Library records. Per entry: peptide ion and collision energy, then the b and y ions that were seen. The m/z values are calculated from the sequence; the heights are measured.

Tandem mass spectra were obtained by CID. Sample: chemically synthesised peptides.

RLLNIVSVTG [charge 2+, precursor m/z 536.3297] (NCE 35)
mz 270.192 height 41 assignment b(2), mz 355.240 height 3 assignment b(6)++, mz 383.277 height 21 assignment b(3), mz 448.290 height 2 assignment b(8)++
mz 497.319 height 1 assignment b(4), mz 689.383 height 100 assignment y(7), mz 802.467 height 36 assignment y(8), mz 915.551 height 2 assignment y(9)

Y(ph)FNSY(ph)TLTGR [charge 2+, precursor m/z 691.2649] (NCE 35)
mz 232.140 height 32 assignment y(2), mz 274.164 height 1 assignment y(5)++, mz 333.188 height 61 assignment y(3), mz 391.105 height 50 assignment b(2)
mz 395.678 height 3 assignment y(6)++, mz 439.194 height 5 assignment y(7)++, mz 446.272 height 38 assignment y(4), mz 496.216 height 19 assignment y(8)++
mz 505.148 height 23 assignment b(3), mz 547.320 height 100 assignment y(5), mz 569.750 height 22 assignment y(9)++, mz 592.180 height 43 assignment b(4)
mz 790.349 height 50 assignment y(6), mz 835.210 height 31 assignment b(5), mz 877.382 height 97 assignment y(7), mz 936.258 height 15 assignment b(6)
mz 991.424 height 85 assignment y(8), mz 1049.342 height 31 assignment b(7), mz 1138.493 height 14 assignment y(9), mz 1150.389 height 47 assignment b(8)
mz 1207.411 height 11 assignment b(9)

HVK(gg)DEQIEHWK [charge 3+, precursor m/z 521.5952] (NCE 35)
mz 147.113 height 1 assignment y(1), mz 235.629 height 2 assignment y(3)++, mz 237.135 height 27 assignment b(2), mz 240.140 height 9 assignment b(3)++
mz 297.653 height 11 assignment b(4)++, mz 300.150 height 3 assignment y(4)++, mz 333.192 height 66 assignment y(2), mz 356.692 height 15 assignment y(5)++
mz 362.175 height 13 assignment b(5)++, mz 420.722 height 16 assignment y(6)++, mz 426.204 height 39 assignment b(6)++, mz 470.251 height 45 assignment y(3)
mz 479.272 height 12 assignment b(3), mz 482.746 height 15 assignment b(7)++, mz 485.243 height 70 assignment y(7)++, mz 542.757 height 6 assignment y(8)++
mz 547.267 height 7 assignment b(8)++, mz 594.299 height 84 assignment b(4), mz 599.294 height 100 assignment y(4), mz 615.797 height 74 assignment b(9)++
mz 663.826 height 56 assignment y(9)++, mz 708.836 height 32 assignment b(10)++, mz 712.378 height 100 assignment y(5), mz 713.360 height 86 assignment y(10)++
mz 723.342 height 17 assignment b(5), mz 840.436 height 9 assignment y(6), mz 851.401 height 22 assignment b(6), mz 964.485 height 3 assignment b(7)
mz 969.479 height 3 assignment y(7), mz 1093.527 height 6 assignment b(8)

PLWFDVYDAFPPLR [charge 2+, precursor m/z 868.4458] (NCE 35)
mz 385.256 height 4 assignment y(3), mz 397.223 height 8 assignment b(3), mz 482.309 height 100 assignment y(4), mz 544.292 height 6 assignment b(4)
mz 629.377 height 19 assignment y(5), mz 659.319 height 14 assignment b(5), mz 700.414 height 15 assignment y(6), mz 758.387 height 10 assignment b(6)
mz 763.377 height 6 assignment y(12)++, mz 815.441 height 23 assignment y(7), mz 921.451 height 9 assignment b(7), mz 978.504 height 34 assignment y(8)
mz 1036.477 height 10 assignment b(8), mz 1077.573 height 14 assignment y(9), mz 1107.515 height 11 assignment b(9), mz 1192.600 height 16 assignment y(10)
mz 1254.583 height 43 assignment b(10), mz 1339.668 height 13 assignment y(11), mz 1351.636 height 1 assignment b(11), mz 1525.747 height 8 assignment y(12)
mz 1561.773 height 2 assignment b(13)

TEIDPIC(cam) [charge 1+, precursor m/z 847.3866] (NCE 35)
mz 292.133 height 3 assignment y(2), mz 389.185 height 100 assignment y(3), mz 459.209 height 7 assignment b(4), mz 504.212 height 34 assignment y(4)
mz 556.261 height 9 assignment b(5), mz 617.296 height 18 assignment y(5), mz 669.345 height 76 assignment b(6)

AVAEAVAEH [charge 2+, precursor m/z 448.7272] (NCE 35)
mz 156.077 height 23 assignment y(1), mz 171.113 height 24 assignment b(2), mz 242.150 height 8 assignment b(3), mz 285.119 height 4 assignment y(2)
mz 328.156 height 2 assignment y(6)++, mz 356.156 height 20 assignment y(3), mz 363.674 height 22 assignment y(7)++, mz 371.193 height 21 assignment b(4)
mz 413.209 height 13 assignment y(8)++, mz 442.230 height 12 assignment b(5), mz 455.225 height 16 assignment y(4), mz 526.262 height 30 assignment y(5)
mz 541.298 height 22 assignment b(6), mz 612.335 height 6 assignment b(7), mz 655.305 height 19 assignment y(6), mz 726.342 height 100 assignment y(7)
mz 741.378 height 6 assignment b(8)

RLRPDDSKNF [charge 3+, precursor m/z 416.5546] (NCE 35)
mz 166.086 height 9 assignment y(1), mz 213.650 height 2 assignment b(3)++, mz 262.177 height 2 assignment b(4)++, mz 280.129 height 6 assignment y(2)
mz 319.690 height 18 assignment b(5)++, mz 377.204 height 33 assignment b(6)++, mz 408.224 height 4 assignment y(3), mz 420.720 height 3 assignment b(7)++
mz 426.294 height 2 assignment b(3), mz 484.767 height 100 assignment b(8)++, mz 489.736 height 1 assignment y(8)++, mz 495.256 height 4 assignment y(4)
mz 523.346 height 2 assignment b(4), mz 541.789 height 9 assignment b(9)++, mz 610.283 height 3 assignment y(5), mz 638.373 height 1 assignment b(5)